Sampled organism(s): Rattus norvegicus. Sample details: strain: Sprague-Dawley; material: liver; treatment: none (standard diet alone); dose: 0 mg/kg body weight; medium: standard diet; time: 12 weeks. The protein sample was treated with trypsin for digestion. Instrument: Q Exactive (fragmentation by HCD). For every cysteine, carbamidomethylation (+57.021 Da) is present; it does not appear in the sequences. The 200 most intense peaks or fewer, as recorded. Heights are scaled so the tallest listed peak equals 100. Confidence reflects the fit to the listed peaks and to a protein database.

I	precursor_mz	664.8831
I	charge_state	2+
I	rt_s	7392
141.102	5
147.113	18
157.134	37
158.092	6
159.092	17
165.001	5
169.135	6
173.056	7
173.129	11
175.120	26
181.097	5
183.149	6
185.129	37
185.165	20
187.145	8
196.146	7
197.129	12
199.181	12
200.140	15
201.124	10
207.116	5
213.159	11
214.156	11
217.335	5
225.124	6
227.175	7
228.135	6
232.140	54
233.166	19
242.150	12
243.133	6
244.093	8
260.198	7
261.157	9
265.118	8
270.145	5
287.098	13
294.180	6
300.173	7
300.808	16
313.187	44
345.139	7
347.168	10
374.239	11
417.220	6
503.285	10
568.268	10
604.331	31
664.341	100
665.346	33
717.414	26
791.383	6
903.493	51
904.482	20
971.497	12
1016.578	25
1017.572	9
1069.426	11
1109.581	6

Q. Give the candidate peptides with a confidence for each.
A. ALQIWITENLK
P(correct): 99%

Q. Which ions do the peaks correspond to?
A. y(1) at 147.113; a(2) at 157.134; immonium W at 159.092; b(2) at 185.129; int(NL-CO) at 200.140; int(LQ-CO) at 214.156; int(NL) at 228.135; int(LQ) at 242.150; int(EN) at 244.093; y(2) at 260.198; int(IW) at 300.173; b(3) at 313.187; int(TEN) at 345.139; y(3) at 374.239; y(4) at 503.285; y(5) at 604.331; y(6) at 717.414; y(7) at 903.493; y(8) at 1016.578

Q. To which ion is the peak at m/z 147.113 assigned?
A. m/z: 147.113 | Ion: y(1) | Description: the last residue (K), charge 1+

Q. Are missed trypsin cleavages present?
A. Missed sites: 0.